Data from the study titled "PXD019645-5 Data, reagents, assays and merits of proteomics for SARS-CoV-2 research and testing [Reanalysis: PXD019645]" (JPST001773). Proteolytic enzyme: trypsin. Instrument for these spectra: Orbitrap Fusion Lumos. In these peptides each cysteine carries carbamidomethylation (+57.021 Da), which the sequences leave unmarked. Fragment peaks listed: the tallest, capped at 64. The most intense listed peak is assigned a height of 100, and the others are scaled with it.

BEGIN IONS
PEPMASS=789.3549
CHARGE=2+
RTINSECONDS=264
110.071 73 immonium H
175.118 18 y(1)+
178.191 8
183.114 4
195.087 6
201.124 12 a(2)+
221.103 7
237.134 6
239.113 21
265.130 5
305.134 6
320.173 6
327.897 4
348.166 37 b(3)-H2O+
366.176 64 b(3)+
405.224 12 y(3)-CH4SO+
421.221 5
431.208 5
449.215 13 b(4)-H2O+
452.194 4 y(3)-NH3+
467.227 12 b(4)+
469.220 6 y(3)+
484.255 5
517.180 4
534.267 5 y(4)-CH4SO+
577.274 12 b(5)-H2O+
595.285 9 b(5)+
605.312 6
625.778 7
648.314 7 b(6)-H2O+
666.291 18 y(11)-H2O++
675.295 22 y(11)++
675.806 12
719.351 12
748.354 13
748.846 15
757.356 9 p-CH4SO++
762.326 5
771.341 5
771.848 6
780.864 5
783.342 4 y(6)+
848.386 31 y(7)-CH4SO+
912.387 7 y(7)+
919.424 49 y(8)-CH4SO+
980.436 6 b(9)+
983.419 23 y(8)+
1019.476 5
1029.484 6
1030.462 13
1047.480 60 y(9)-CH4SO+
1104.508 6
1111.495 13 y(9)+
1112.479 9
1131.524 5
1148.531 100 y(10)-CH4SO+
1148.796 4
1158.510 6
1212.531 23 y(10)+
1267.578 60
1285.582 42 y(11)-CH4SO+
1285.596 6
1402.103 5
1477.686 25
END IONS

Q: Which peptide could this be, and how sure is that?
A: {"EVHTQAENAEFM[Oxidation]R": "99%"}

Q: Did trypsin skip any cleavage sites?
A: Missed sites: 0.

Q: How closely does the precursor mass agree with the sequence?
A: That is an error of +0.8 ppm, since the calculated m/z is 789.3543.